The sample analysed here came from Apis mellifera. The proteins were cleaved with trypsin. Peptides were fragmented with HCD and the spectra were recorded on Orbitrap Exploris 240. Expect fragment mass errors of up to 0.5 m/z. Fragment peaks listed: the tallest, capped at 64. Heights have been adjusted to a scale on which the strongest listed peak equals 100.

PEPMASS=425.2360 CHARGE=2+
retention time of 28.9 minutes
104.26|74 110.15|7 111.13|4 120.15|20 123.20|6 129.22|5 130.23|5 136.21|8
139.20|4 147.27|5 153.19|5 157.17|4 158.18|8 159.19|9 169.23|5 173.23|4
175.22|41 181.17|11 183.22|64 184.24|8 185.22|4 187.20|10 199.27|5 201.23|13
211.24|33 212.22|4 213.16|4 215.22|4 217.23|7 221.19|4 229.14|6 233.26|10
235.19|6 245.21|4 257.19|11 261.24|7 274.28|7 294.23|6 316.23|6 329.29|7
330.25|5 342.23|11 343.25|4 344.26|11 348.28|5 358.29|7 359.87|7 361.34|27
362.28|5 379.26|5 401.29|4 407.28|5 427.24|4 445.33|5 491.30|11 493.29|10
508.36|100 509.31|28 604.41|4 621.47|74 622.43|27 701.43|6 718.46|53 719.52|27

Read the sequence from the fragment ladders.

Since the precursor at m/z 425.2360 has charge 2+, its neutral mass is 848.457 Da.

Take water plus a proton (19.018) as the start and read the y series from the C-terminus:
y1 175.22: +156.20 = R
y2 274.28: +99.06 = V
y3 361.34: +87.06 = S
y4 508.36: +147.02 = F
y5 621.47: +113.11 = L/I
y6 718.46: +96.99 = P
End of the y ladder to MH+: 131.00 = M

The b series goes from the N-terminus, and its starting value is a proton (1.007):
b2 229.14: +228.13 = maybe D + L/I, or E + V, or M + P, or N + N; order not shown
b3 342.23: +113.09 = L/I

This spectrum was matched to MPLFSVR, which has a computed mass of 848.458 Da. Caveat: nothing in these steps tells L from I.

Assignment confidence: 99%
Peak annotations: 175.22 -> y1; 274.28 -> y2; 361.34 -> y3; 508.36 -> y4; 621.47 -> y5; 718.46 -> y6; 229.14 -> b2; 342.23 -> b3; 157.17 -> y1-H2O; 158.18 -> y1-NH3; 257.19 -> y2-NH3; 344.26 -> y3-NH3; 491.30 -> y4-NH3; 604.41 -> y5-NH3; 701.43 -> y6-NH3; 211.24 -> b2-H2O; 201.23 -> a2; 120.15 -> immonium F; 362.28 -> y3 M+1; 509.31 -> y4 M+1; 622.43 -> y5 M+1; 719.52 -> y6 M+1